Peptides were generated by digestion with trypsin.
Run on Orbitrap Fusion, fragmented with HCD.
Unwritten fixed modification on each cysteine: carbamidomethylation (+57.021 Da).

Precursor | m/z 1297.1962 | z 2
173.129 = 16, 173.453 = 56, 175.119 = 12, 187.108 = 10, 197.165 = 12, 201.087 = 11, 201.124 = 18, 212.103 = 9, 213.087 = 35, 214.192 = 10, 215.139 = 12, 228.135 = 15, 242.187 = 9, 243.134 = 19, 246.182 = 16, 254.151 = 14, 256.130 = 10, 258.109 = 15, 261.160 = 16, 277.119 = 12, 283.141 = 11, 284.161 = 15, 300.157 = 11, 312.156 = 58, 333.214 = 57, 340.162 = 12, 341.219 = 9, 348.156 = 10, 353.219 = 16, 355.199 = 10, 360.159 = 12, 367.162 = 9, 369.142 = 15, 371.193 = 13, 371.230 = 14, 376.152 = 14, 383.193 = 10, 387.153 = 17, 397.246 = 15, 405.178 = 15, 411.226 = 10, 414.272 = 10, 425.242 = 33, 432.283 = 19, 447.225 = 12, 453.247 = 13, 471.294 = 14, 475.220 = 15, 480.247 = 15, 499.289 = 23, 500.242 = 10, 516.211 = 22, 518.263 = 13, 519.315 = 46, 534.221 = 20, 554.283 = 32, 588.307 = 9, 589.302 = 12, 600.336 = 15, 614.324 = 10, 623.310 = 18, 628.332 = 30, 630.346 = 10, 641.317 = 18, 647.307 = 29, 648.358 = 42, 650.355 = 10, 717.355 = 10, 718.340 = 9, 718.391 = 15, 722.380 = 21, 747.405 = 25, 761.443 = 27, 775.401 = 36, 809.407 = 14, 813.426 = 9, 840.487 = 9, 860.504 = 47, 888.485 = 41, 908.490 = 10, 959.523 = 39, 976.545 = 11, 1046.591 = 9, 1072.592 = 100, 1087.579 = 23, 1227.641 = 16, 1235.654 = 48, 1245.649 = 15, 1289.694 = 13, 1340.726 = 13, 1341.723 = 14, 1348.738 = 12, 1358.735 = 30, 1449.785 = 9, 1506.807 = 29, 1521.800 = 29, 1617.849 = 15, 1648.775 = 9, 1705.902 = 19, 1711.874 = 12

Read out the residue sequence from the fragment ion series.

Precursor record: m/z 1297.1962 | charge 2+ | neutral mass 2592.378 Da.

y series, read from the C-terminus, beginning at water plus a proton (19.018):
y2 246.182: +227.164 = a gap that could be K + V
y3 333.214: +87.032 = S
y4 432.283: +99.069 = V
y5 519.315: +87.032 = S
y6 648.358: +129.043 = E
y7 761.443: +113.085 = L/I
y8 860.504: +99.061 = V
y10 1072.592: +212.088 = a gap that could be D + P
y11 1235.654: +163.062 = Y
y12 1348.738: +113.084 = L/I
y13 1449.785: +101.047 = T
y14 1506.807: +57.022 = G
y16 1705.902: +199.095 = a gap that could be A + Q
Going from the last y ion to the whole peptide (MH+): 887.48 = a gap that this step does not resolve

b fragments, read from the N-terminus, starting with one proton (1.007):
b2 242.187: +241.180 = a gap that could be K + L/I
b3 371.230: +129.043 = E
b ion 499.289: +128.059 = a gap that could be Q, or A + G
b ion 628.332: +129.043 = E
b ion 775.401: +147.069 = F
b ion 888.485: +113.084 = L/I
b ion 959.523: +71.038 = A
b ion 1087.579: +128.056 = Q
b ion 1245.649: +158.070 = a gap that could be A + S, or G + T
b ion 1358.735: +113.086 = L/I
b ion 1521.800: +163.065 = Y

Result: [241.180 Da]E[128.059 Da]EFLAQGTLY[212.088 Da]VLESVS[227.164 Da], incomplete where a mass is shown. Any L could be I.

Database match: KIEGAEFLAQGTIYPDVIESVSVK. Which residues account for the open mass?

241.180: KI, 241.179 by calculation
128.059: GA, 128.059 by calculation
212.088: PD, 212.080 by calculation
227.164: VK, 227.163 by calculation
Its calculated mass is 2592.369 Da, and the precursor gives 2592.378.

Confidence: 0.99
Fragment assignments: internal-SV = 187.108, internal-AE = 201.087, internal-PD = 213.087, a2 = 214.192, internal-TI = 215.139, b2 = 242.187, internal-IE = 243.134, y2 = 246.182, internal-EGA = 258.109, internal-FL = 261.160, internal-EF = 277.119, internal-IEG = 300.157, internal-PDV = 312.156, y3 = 333.214, internal-AEF = 348.156, b3-18 = 353.219, internal-IEGA = 371.193, b3 = 371.230, internal-YPD = 376.152, internal-EGAE = 387.153, internal-GAEF = 405.178, b4-17 = 411.226, y4-18 = 414.272, internal-PDVI = 425.242, y4 = 432.283, a5 = 471.294, internal-YPDV = 475.220, b5 = 499.289, y5 = 519.315, internal-PDVIE = 554.283, a6 = 600.336, b12-18(2+) = 614.324, b6 = 628.332, y6-18 = 630.346, internal-PDVIES = 641.317, y6 = 648.358, a7 = 747.405, y7 = 761.443, b7 = 775.401, y8 = 860.504, b8 = 888.485, b9 = 959.523, y10 = 1072.592, b10 = 1087.579, b12-18 = 1227.641, y11 = 1235.654, b12 = 1245.649, b13-18 = 1340.726, b13-18 M+1 = 1341.723, y12 = 1348.738, b13 = 1358.735, y13 = 1449.785, y14 = 1506.807, b14 = 1521.800, y15-17 = 1617.849, y16 = 1705.902